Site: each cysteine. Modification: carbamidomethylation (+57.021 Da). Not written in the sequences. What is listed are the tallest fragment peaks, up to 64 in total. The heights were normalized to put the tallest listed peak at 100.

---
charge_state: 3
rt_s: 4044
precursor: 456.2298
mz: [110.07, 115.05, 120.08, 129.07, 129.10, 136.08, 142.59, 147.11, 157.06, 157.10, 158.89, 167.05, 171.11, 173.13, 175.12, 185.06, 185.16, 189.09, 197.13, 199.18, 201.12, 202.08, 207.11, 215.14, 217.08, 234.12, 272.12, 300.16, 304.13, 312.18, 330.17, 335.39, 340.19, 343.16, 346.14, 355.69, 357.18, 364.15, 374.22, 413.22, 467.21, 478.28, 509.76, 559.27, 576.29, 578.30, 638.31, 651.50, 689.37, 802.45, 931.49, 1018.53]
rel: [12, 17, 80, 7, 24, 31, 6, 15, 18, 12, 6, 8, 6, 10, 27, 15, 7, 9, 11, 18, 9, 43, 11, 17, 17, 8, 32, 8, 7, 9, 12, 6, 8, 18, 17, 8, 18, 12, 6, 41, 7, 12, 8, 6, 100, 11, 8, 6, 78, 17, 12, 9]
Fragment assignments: y1 175.12, y2 312.18, y3 413.22, y4 576.29, y5 689.37, y6 802.45, y7 931.49, y8 1018.53, y8++ 509.76, b2 202.08, b2-NH3 185.06, int SE-CO 189.09, int SE 217.08, int SEI 330.17, int FSE-H2O 346.14, int FSE 364.15, immonium H 110.07, immonium F 120.08, immonium Y 136.08
Peptide: SNFSEIIYTHR (99%)
Modified residues: none; Formula: C61H91N17O19; Theoretical neutral mass: 1365.6677 Da; Cleavages seen: 9 of 10; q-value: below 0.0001; Source protein: PLD phosphodiesterase domain-containing protein (BATR1942_18105, A0ABM5M324); Residues: 364-374; Taxon: Bacillus atrophaeus; Stretches of unproven order: S1-N2

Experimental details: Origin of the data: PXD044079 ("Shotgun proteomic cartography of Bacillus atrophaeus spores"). Sample organism: Bacillus atrophaeus ATCC 9372. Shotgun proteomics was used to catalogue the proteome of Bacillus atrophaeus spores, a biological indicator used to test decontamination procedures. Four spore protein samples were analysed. Enzymatic digestion was performed using trypsin. MS instrument: Q Exactive HF.